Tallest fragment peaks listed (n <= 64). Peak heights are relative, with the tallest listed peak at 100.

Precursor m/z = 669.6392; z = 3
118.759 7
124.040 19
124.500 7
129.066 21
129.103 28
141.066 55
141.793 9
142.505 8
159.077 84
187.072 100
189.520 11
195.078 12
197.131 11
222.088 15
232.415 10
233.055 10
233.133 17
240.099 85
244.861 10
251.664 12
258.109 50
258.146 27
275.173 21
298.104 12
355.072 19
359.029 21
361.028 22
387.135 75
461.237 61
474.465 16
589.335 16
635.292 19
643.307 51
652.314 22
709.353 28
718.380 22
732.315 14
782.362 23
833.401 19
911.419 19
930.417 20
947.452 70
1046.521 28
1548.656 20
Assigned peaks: 275.173 = y2, 461.237 = y4, 589.335 = y5, 718.380 = y6, 833.401 = y7, 947.452 = y8, 1046.521 = y9, 652.314 = y11(2+), 782.362 = y13(2+), 187.072 = b2, 129.103 = y1-H2O, 258.146 = y2-NH3, 930.417 = y8-NH3, 643.307 = y11-H2O(2+), 298.104 = b3-H2O, 159.077 = a2, 240.099 = int(EQ-H2O), 258.109 = int(EQ)
Assignment: GEEQM(ox)IEQVNDEKGEQK [0.99]
Chemical formula: C80H131N23O35S | Calculated mass: 2005.8899 Da | Share of listed intensity explained: 60% | Bonds covered: 10 of 16 | Order not fixed by the main ion series: G1-E2, E3-Q4, M5-I6, E7-Q8, G14-E15, Q16-K17

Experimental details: Sample: Homo sapiens. Note that fragmentation was by HCD.